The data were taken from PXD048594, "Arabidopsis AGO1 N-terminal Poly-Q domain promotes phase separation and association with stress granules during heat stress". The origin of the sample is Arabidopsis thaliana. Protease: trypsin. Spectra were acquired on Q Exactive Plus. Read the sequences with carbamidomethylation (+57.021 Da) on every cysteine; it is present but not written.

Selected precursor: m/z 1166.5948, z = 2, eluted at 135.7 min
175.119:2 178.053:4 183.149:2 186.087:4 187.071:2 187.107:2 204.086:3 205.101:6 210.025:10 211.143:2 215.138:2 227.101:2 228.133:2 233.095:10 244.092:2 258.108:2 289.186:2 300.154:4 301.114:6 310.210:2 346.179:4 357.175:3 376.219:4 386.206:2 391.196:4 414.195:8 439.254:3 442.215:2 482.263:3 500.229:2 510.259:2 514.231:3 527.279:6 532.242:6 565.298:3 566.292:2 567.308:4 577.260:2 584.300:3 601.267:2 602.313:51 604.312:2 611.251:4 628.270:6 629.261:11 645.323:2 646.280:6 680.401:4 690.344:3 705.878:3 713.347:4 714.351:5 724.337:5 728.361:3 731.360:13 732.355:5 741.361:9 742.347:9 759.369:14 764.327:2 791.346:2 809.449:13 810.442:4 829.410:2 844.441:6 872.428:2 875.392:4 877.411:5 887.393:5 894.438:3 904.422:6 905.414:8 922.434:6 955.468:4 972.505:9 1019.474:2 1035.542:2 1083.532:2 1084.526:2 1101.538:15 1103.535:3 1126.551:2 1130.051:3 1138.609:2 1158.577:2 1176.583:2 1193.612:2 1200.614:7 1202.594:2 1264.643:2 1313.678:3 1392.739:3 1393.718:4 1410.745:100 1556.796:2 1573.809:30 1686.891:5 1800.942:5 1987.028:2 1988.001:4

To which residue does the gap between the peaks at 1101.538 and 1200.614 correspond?
Gap of 99.076 observed, consistent with residue mass 99.068 for valine (V).

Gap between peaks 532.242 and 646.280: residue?
Observed 114.038, residue mass 114.043, matched to asparagine (N).

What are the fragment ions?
{"y3 +AAK": 289.19, "y4 +S": 376.22, "y6 +PE": 602.31, "y7 +E": 731.36, "y8 +L": 844.44, "y9 +Q": 972.51, "y10 +E": 1101.54, "y11 +V": 1200.61, "y13 +PL": 1410.75, "y13²⁺": 705.88, "y14 +Y": 1573.81, "y15 +L": 1686.89, "y16 +N": 1800.94, "b2 +TM": 233.10, "b3 +L": 346.18, "b5 +GE": 532.24, "b6 +N": 646.28, "b7 +L": 759.37, "b8 +Y": 922.43, "y6-H2O": 584.30, "y7-H2O": 713.35, "y9-NH3": 955.47, "y10-H2O": 1083.53, "y13-H2O": 1392.74, "y13-NH3": 1393.72, "y14-NH3": 1556.80, "b5-H2O": 514.23, "b6-H2O": 628.27, "b6-NH3": 629.26, "b7-H2O": 741.36, "b7-NH3": 742.35, "b8-H2O": 904.42, "b8-NH3": 905.41, "a2": 205.10, "a8": 894.44, "PL-CO internal": 183.15, "GE internal": 187.07, "PL internal": 211.14, "EP internal": 227.10, "NL internal": 228.13, "EN internal": 244.09, "EQ internal": 258.11, "LGE internal": 300.15, "GEN internal": 301.11, "PLV internal": 310.21, "ENL internal": 357.18, "NLY internal": 391.20, "LGEN internal": 414.20, "PLVE internal": 439.25, "PLVEQL internal": 680.40}

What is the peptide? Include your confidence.
1. TMLGENLYPLVEQLEPESAAK [0.99]

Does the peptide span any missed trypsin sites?
None present.

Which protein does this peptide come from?
Polyadenylate-binding protein 8 (PAB8, Q9FXA2), residues 591 to 611 (not unique: other genes encoding it, 3).

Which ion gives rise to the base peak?
The signal at m/z 1410.745 is annotated y13: the last 13 residues (PLVEQLEPESAAK), charge 1+.